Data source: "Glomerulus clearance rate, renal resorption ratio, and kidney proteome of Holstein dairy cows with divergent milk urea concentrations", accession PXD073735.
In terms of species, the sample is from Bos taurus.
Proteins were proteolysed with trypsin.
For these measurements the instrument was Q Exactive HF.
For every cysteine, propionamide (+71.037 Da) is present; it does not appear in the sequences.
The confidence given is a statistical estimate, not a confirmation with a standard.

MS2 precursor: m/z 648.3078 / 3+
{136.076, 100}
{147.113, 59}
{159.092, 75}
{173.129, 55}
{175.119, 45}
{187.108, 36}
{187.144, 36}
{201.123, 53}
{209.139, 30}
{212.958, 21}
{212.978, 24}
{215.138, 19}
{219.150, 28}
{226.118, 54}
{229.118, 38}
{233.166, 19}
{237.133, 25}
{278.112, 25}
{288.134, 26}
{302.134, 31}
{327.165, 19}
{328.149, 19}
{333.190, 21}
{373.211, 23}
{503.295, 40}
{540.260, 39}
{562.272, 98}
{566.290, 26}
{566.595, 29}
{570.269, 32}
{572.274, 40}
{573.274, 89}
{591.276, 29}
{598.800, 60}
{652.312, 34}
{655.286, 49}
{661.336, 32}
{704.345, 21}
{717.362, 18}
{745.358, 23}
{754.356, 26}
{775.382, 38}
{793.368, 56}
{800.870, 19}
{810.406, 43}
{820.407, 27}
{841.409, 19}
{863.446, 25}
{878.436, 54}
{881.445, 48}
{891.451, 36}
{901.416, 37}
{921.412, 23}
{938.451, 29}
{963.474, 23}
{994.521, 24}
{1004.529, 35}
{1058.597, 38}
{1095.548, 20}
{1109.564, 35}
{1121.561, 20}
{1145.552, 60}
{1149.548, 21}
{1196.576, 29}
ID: IDPQTGWPFFVDHNNR [fairly confident, 90%]
Bonds covered: 8 of 15
Order not fixed by the main ion series: I1-D2, P3-Q4, T5-W7, P8-F9, H13-N15
Fragment assignments: [(573.274, "y9++"), (159.092, "imm W"), (1145.552, "y9"), (201.123, "a2"), (655.286, "y5"), (175.119, "y1"), (572.274, "y14+++"), (540.260, "y4"), (229.118, "b2"), (901.416, "y7"), (570.269, "int PQTGW"), (754.356, "y6"), (745.358, "y12++"), (327.165, "int PQT"), (800.870, "y13-NH3++"), (328.149, "y5++")]
Probably mixed in: LDSLHPDLIYNVSWNR, 3+, precursor 648.00. Ions: y4 562.272, b5 566.290, y5 661.336, y6 775.382, b8 891.451, y7 938.451